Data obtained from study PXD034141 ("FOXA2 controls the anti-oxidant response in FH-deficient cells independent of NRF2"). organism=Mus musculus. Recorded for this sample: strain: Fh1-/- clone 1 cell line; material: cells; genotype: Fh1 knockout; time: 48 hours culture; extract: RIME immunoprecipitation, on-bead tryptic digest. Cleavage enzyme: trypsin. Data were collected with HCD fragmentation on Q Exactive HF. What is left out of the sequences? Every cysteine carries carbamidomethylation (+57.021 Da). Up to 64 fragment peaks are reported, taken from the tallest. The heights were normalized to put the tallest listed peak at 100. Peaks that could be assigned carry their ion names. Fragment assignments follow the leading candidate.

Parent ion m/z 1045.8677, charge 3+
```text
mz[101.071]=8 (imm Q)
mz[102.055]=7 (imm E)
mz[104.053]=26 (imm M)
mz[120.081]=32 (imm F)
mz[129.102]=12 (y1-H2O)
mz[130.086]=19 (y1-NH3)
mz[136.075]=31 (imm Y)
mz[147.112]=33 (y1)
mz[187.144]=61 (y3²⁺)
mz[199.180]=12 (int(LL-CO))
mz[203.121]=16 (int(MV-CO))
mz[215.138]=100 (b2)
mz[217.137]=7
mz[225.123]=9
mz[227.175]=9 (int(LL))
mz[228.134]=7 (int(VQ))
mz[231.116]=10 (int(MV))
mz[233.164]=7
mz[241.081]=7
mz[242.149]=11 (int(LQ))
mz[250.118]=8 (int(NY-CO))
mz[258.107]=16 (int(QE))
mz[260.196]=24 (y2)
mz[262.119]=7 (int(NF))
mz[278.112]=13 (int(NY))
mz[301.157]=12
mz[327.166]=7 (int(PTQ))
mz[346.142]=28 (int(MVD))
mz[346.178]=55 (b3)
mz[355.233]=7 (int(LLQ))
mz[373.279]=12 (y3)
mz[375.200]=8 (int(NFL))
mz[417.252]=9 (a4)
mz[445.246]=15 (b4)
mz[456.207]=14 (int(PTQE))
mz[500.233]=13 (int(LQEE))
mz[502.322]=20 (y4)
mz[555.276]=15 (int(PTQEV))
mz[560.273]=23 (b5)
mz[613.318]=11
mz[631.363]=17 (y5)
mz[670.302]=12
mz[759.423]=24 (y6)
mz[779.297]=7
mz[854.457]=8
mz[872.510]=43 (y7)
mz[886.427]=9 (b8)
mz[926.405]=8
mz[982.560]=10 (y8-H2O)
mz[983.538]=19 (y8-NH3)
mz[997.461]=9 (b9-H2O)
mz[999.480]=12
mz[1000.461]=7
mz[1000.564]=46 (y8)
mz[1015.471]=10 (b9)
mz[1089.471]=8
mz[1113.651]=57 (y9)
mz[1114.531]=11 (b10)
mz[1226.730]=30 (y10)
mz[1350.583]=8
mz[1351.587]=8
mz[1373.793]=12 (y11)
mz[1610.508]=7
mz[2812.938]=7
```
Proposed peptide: TLMVDPTQEVQENYNFLLQLQEELLK (high, 99%)
Calculated monoisotopic mass: 3134.5846 Da
Explained intensity: 87%
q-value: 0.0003
Neutral mass: 3134.581 Da
Order not fixed by the main ion series: T1-L2, P6-Q8, Q11-N15